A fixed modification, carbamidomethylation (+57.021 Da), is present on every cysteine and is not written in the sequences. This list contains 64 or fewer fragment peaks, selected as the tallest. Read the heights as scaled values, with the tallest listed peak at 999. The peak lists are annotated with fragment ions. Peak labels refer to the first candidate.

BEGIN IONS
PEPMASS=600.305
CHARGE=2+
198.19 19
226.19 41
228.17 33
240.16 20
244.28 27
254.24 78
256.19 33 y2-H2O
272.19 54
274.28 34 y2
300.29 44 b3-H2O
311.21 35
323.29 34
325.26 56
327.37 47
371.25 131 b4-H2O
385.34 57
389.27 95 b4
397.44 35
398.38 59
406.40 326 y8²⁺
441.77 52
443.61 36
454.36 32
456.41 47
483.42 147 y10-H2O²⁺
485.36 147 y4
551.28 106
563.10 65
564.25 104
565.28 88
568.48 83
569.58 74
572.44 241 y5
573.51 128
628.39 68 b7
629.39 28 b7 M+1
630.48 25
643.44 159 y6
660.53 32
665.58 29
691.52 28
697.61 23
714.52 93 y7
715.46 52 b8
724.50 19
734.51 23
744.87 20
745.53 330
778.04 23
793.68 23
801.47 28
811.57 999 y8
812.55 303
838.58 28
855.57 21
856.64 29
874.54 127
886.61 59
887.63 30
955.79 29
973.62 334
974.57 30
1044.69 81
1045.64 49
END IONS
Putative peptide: [+27.9949]-TSTAPAASPNVR (75%); else TS[+27.9949]TAPAASPNVR (15%)
The doubt is over which residue is modified.
From protein: Pyruvate carboxylase, mitochondrial (PC, P11498); Taxon: Homo sapiens

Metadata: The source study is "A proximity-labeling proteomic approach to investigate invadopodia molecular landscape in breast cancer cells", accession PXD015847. This sample is of Homo sapiens origin. Experimental condition: strain: MDA-MB-231; material: cells; extract: avidin pulldown of biotinylated proteins. Protein cleavage by trypsin. The mass spectrometer was LTQ Orbitrap Velos. MS2 resolution: low (0.5 m/z tolerance).